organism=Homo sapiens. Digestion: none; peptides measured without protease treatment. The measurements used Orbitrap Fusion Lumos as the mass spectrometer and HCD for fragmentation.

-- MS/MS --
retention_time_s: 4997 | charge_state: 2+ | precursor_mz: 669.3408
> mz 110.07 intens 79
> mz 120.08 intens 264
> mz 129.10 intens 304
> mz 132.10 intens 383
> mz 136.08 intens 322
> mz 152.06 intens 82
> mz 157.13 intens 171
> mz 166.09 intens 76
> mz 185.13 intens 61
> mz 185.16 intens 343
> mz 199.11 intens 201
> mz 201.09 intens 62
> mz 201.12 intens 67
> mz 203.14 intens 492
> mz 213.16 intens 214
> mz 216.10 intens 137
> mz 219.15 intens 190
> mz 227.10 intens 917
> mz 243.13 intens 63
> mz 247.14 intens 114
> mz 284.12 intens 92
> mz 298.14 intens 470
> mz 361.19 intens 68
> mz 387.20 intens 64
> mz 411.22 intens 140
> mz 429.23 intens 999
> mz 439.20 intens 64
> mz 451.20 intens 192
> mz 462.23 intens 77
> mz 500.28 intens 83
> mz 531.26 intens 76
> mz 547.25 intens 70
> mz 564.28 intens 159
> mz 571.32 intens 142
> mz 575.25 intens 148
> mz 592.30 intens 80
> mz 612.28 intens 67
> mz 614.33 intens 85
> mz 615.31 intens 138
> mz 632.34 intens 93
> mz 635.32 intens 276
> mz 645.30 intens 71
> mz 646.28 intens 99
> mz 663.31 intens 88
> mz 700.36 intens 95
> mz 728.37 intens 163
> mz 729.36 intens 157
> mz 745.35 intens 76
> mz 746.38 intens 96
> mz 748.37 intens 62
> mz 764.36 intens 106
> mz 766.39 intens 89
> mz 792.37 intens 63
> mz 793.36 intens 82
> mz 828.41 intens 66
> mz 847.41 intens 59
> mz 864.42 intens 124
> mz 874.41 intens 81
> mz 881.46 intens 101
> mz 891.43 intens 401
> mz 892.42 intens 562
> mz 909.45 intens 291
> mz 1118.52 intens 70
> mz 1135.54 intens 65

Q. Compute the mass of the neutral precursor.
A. Mass (neutral) 1336.667 Da, computed as (m/z − 1.00728) × 2.

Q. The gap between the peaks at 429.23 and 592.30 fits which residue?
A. Subtraction gives 163.07, which matches the residue mass of tyrosine (Y) (163.06).

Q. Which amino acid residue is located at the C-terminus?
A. Leucine or isoleucine (L/I).

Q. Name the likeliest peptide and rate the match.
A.
1. VFNTGLGGYPEAI | high

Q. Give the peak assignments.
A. 132.10: y1 | 203.14: y2 | 429.23: y4 | 592.30: y5 | 247.14: b2 | 361.19: b3 | 462.23: b4 | 632.34: b6 | 746.38: b8 | 909.45: b9 | 1135.54: b11 | 185.13: y2-H2O | 411.22: y4-H2O | 614.33: b6-H2O | 615.31: b6-NH3 | 728.37: b8-H2O | 729.36: b8-NH3 | 891.43: b9-H2O | 892.42: b9-NH3 | 1118.52: b11-NH3 | 219.15: a2 | 881.46: a9 | 199.11: internal PE-CO | 201.09: internal EA | 216.10: internal NT | 227.10: internal PE | 298.14: internal PEA | 120.08: imm(F) | 136.08: imm(Y)

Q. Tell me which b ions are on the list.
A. b2, b3, b4, b6, b8, b9 and b11.